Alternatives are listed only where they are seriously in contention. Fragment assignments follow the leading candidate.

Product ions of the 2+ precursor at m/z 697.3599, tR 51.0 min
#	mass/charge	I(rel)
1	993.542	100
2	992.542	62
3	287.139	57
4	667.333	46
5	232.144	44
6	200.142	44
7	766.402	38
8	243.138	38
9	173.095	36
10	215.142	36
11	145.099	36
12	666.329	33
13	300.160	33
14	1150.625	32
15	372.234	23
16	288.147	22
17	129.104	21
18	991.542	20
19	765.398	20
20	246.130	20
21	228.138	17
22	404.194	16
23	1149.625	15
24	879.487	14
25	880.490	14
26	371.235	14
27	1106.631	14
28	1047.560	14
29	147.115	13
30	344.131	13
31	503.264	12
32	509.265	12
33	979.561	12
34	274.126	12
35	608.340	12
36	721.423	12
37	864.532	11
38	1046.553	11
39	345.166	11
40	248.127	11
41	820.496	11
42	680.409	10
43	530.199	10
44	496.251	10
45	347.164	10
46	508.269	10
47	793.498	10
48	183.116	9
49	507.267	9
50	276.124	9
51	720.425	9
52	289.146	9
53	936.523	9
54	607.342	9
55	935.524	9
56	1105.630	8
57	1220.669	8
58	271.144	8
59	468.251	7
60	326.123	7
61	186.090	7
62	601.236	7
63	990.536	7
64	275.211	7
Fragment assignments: 147.115 (y1 +K), 275.211 (y2 +K), 680.409 (y5 +EYL), 793.498 (y6 +I), 864.532 (y7 +A), 979.561 (y8 +D), 344.131 (b3 +[-17.0265]-QMT), 530.199 (b5 +AD), 601.236 (b6 +A), 129.104 (y1-H2O), 326.123 (b3-H2O)
Peptide call: [-17.0265]-QMTADAIEYLKK (0.90)
Modifications: cyclisation to pyroglutamate on the N-terminus
Explained intensity: 10%
Protein match: Uncharacterized protein (CKN69_07385, A0A2R8A3B3)
Taxon: Carnobacterium divergens
Measured neutral mass: 1392.705 Da
Order not shown by the fragments: Q1-T3, E8-L10
Probable second peptide in the scan: LEGVNLVYVGDGR/2 at m/z 695.88, with 232.144 (y2), 243.138 (b2), 300.160 (b3), 404.194 (y4), 503.264 (y5), 666.329 (y6), 765.398 (y7)

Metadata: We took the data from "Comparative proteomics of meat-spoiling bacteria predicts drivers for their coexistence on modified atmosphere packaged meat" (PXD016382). Conditions of this sample: material: bacterial cells; medium: meat simulation medium; time: exponential growth phase. The digest was prepared with trypsin. Fragmentation by HCD; spectra measured on Q Exactive HF-X.